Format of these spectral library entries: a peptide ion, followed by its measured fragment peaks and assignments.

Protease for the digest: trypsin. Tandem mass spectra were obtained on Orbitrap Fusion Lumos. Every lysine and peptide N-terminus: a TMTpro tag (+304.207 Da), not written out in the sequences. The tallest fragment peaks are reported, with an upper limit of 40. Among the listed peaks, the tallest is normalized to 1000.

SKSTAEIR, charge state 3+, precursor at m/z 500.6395
pk 175.12 189 y1
pk 226.82 219
pk 230.17 62
pk 232.18 19
pk 233.19 20
pk 246.16 22
pk 271.18 39 y2-NH3
pk 288.20 491 y2
pk 305.21 24 cleaved tag
pk 386.16 69
pk 392.25 20 b1
pk 456.29 26 b3^2
pk 488.28 22 y4
pk 506.82 66 b4^2
pk 528.34 32
pk 542.34 124 b5^2
pk 589.33 34 y5
pk 592.86 99
pk 598.35 38
pk 606.86 376 b6^2
pk 669.89 497
pk 672.90 1000
pk 745.47 19
pk 845.52 40
pk 1029.59 19
pk 1040.58 21
pk 1051.58 42
pk 1053.57 38
pk 1057.59 98
pk 1172.64 76
pk 1177.63 234
pk 1181.63 266
pk 1185.66 92
pk 1189.67 549
pk 1191.67 221
pk 1200.64 19
pk 1205.62 58
pk 1210.63 62
pk 1213.64 19
pk 1217.66 91
Conf.: 99%

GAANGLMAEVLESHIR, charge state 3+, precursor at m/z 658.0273
pk 159.09 502
pk 301.11 83
pk 305.21 110 cleaved tag
pk 309.68 83
pk 338.19 221
pk 376.25 93
pk 394.73 121
pk 433.27 135 b2
pk 451.32 905
pk 504.31 176 b3
pk 512.29 167 y4
pk 539.31 128
pk 548.30 159
pk 548.37 104
pk 564.40 338
pk 580.36 254
pk 610.35 169
pk 618.35 96 b4
pk 641.33 181 y5
pk 661.38 174
pk 675.37 797 b5
pk 691.39 133
pk 718.40 421
pk 739.39 1000
pk 754.42 271 y6
pk 777.39 176
pk 778.40 177
pk 788.46 383 b6
pk 823.45 281
pk 831.49 150
pk 832.49 186
pk 852.48 801
pk 982.53 136 y8
pk 983.53 198
pk 1038.56 99
pk 1053.57 179 y9
pk 1054.57 261
pk 1132.60 151
pk 1133.60 155
pk 1185.61 171
Conf.: 98%